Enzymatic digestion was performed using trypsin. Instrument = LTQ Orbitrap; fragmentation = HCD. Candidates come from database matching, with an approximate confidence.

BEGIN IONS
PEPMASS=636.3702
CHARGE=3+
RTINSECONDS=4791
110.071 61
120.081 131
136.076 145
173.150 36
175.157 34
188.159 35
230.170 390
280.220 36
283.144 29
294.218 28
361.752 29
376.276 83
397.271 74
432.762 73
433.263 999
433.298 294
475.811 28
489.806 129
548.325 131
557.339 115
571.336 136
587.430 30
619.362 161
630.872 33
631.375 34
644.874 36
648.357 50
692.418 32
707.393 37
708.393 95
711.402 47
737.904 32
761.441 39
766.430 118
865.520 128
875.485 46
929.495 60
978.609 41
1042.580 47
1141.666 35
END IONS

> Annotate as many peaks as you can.
120.081 imm. F
136.076 imm. Y
230.170 whole tag
294.218 b1^2+
376.276 y1
433.263 b3^2+
433.298 y2
489.806 b4^2+
548.325 y3
571.336 b5^2+
587.430 b1
619.362 y4
644.874 b6^2+
737.904 b8^2+
766.430 y5
865.520 b3
929.495 y6
978.609 b4
1042.580 y7
1141.666 b5

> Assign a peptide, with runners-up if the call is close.
* (tmt)-K(tmt)YDIYFADGK(tmt)	0.99

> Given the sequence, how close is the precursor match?
m/z calculated: 636.3676. Resulting error: +4.1 ppm.

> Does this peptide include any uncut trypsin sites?
n = 1; after K1.

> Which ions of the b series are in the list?
b1, b3, b4, b5, b6 and b8.

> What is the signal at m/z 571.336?
mz=571.336; ion=b5^2+; description=the first 5 residues (KYDIY), charge 2+